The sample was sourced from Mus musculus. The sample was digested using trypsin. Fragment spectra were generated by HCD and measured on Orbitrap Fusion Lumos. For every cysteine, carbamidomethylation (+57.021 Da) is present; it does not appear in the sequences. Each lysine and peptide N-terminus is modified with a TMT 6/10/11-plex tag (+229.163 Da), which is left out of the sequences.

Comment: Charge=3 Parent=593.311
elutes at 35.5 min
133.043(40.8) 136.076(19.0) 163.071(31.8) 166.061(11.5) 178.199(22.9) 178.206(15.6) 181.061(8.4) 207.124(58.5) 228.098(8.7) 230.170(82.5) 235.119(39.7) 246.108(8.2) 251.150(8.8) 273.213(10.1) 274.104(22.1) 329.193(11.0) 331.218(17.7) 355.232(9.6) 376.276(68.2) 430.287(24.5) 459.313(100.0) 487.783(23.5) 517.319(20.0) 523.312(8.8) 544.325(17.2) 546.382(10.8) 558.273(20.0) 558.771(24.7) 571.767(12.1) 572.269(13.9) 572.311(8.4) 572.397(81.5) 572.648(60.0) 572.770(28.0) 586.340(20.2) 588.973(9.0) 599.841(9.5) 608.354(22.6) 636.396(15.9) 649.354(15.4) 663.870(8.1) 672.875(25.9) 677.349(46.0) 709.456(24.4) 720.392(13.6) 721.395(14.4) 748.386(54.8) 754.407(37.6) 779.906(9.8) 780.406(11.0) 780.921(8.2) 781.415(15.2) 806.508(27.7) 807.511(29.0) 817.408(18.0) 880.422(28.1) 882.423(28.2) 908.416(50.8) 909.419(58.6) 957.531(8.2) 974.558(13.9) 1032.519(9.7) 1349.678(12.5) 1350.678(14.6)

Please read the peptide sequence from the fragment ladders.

The uncharged mass of the precursor at m/z 593.311 (3+) is 1776.911 Da.

y ions: C-terminus first, starting mass water plus a proton (19.018):
y1 376.276: +357.258 = K(+229.16)
y2 523.312: +147.036 = M(+15.99)
y3 636.396: +113.084 = L/I
From: last y ion; to: whole peptide (MH+); difference: 1141.52 = a gap that this step does not resolve

b ladder, starting at 1.007 for a proton, read from the N-terminus:
b1 331.218: +330.211 = T with the terminal +229.16
b2 430.287: +99.069 = V
b3 517.319: +87.032 = S
b4 677.349: +160.030 = C(+57.02)
b5 748.386: +71.037 = A
b6 908.416: +160.030 = C(+57.02)

Across the two ladders, b 908.416 to the complement of y 636.396: 234.11 = tentatively A + Y, or F + S, or H + P, order unknown

From these steps alone: TVSCAC(234.11 Da)LM(+15.99)K. Any L could be I.

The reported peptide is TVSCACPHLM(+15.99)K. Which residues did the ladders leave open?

The gap of 234.11 is PH, calculated 234.112.
Peptide mass: 1776.909 Da (calculated).

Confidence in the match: high
Matched peaks:
y1 376.28
y2 523.31
y3 636.40
b1 331.22
b2 430.29
b3 517.32
b4 677.35
b5 748.39
b6 908.42
b8++ 571.77
y2-CH4SO 459.31
y3-CH4SO 572.40
y4-CH4SO 709.46
y5-CH4SO 806.51
a4 649.35
a5 720.39
a6 880.42
Imm-C(cam) 133.04
intact tag 230.17
b8++ iso1 572.27
y5-CH4SO iso1 807.51
b6 iso1 909.42